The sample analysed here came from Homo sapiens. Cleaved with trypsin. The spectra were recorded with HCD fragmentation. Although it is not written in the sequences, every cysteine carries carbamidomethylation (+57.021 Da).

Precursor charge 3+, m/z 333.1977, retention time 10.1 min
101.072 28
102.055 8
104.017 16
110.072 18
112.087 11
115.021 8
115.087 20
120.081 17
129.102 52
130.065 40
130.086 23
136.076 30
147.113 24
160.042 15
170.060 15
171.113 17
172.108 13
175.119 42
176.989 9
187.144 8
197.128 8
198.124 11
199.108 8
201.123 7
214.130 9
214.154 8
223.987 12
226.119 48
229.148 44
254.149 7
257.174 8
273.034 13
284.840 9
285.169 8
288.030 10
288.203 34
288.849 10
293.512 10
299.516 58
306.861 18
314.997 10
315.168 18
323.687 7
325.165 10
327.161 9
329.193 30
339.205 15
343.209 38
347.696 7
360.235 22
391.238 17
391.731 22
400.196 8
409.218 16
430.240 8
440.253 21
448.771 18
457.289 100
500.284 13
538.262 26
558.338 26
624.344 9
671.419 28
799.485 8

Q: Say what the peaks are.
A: immonium Q = 101.072 | immonium R-NH3 = 112.087 | y(1)-H2O = 129.102 | y(1)-NH3 = 130.086 | y(1) = 147.113 | a(2) = 171.113 | y(3)-NH3^2+ = 172.108 | b(2) = 199.108 | y(4)^2+ = 229.148 | y(8)^3+ = 299.516 | internal PQL = 339.205 | y(3)-NH3 = 343.209 | y(3) = 360.235 | y(7)-H2O^2+ = 391.238 | y(7)-NH3^2+ = 391.731 | b(4) = 440.253 | y(8)^2+ = 448.771 | y(4) = 457.289 | y(5) = 558.338 | y(6) = 671.419 | y(7) = 799.485

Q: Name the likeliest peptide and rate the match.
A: TPQLTPGRK
Conf.: 0.99